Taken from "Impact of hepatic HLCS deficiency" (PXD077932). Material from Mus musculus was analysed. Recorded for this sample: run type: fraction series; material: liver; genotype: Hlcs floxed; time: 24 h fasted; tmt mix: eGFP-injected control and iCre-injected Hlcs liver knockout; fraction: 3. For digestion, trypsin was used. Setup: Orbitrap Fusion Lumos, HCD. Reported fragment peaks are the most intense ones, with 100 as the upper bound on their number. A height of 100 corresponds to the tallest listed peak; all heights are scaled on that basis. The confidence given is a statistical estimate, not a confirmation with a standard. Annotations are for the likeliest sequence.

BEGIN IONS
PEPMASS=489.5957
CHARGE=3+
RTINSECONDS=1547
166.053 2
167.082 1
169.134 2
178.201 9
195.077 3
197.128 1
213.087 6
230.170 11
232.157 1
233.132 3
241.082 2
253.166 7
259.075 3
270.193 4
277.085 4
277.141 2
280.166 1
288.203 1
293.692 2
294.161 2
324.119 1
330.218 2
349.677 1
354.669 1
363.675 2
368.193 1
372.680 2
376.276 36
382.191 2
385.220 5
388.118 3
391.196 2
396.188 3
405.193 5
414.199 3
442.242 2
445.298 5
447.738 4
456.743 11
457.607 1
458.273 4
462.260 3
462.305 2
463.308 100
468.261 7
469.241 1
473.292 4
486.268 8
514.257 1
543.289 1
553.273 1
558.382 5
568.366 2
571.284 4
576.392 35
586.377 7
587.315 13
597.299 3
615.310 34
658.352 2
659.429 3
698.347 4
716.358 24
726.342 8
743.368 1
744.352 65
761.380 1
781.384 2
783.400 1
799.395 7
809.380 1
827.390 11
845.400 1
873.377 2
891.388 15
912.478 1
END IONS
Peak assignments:
- 376.276: y1+ +K[TMT6plex]
- 463.308: y2+ +S
- 232.157: y2++
- 576.392: y3+ +L
- 270.193: b2+ +LR
- 385.220: b3+ +D
- 486.268: b4+ +T
- 615.310: b5+ +E
- 744.352: b6+ +E
- 372.680: b6++
- 891.388: b7+ +M[Oxidation]
- 445.298: y2-H2O+
- 558.382: y3-H2O+
- 659.429: y4-CH4SO+
- 253.166: b2-NH3+
- 368.193: b3-NH3+
- 468.261: b4-H2O+
- 469.241: b4-NH3+
- 597.299: b5-H2O+
- 726.342: b6-H2O+
- 363.675: b6-H2O++
- 827.390: b7-CH4SO+
- 873.377: b7-H2O+
- 458.273: a4+
- 587.315: a5+
- 716.358: a6+
- 259.075: int. EM[Oxidation]-H2O
- 277.085: int. EM[Oxidation]
- 230.170: whole tag
Best candidate: LRDTEEM[Oxidation]LSK[TMT6plex] [99%]
Modified residues: oxidation on M7 and a TMT 6/10/11-plex tag on K10
Elemental formula: C58[13C]4H108N15[15N]O22S
Error: +0.2 ppm
Explained intensity: 77%
Organism: Mus musculus
Observed mass: 1465.765 Da
Order not fixed by the main ion series: L1-R2